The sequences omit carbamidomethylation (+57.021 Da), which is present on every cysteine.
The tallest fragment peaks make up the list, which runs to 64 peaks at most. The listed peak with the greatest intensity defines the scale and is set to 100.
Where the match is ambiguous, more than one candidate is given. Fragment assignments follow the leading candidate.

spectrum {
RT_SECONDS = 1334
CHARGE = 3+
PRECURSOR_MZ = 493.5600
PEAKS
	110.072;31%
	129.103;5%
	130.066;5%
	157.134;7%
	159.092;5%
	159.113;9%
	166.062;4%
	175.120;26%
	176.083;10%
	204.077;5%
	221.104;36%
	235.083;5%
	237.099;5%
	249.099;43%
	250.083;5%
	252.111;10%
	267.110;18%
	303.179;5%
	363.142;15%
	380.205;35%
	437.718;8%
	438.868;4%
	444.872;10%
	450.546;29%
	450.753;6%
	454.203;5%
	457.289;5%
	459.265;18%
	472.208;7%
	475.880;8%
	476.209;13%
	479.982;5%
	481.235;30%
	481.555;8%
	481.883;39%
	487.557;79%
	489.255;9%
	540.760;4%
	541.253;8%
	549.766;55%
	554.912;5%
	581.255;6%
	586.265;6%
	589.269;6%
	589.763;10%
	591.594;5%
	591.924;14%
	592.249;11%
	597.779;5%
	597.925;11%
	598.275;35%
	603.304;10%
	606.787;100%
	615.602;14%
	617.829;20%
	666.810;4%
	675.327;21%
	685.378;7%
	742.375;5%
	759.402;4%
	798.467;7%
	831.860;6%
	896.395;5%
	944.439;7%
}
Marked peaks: y1 = 175.120, y2 = 303.179, y3 = 489.255, y4 = 603.304, y5 = 759.402, y5^2+ = 380.205, y6^2+ = 437.718, y7^2+ = 481.235, y8^2+ = 549.766, y9^2+ = 606.787, y10^3+ = 450.546, b2 = 267.110, y5-17 = 742.375, y7-17 = 944.439, y8-18^2+ = 540.760, y8-17^2+ = 541.253, y9-18^2+ = 597.779, y9-17^2+ = 598.275, y10-17^2+ = 666.810, b2-18 = 249.099, b3-18 = 363.142, p-18^3+ = 487.557, int HN = 252.111, imm(H) = 110.072, imm(W) = 159.092
Proposed peptides:
  EHNHSDRNWQR (confident, 99%)
Modified residues: none
Molecular formula: C60H87N25O20
Precursor mass error: +1.5 ppm
Share of listed intensity explained: 61%
Source protein: Voltage-dependent L-type calcium channel subunit beta-3 (CACNB3, P54284)
Position in protein: 465-475
Order not shown by the fragments: none

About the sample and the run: Taxonomy: Homo sapiens. Fragmented using HCD.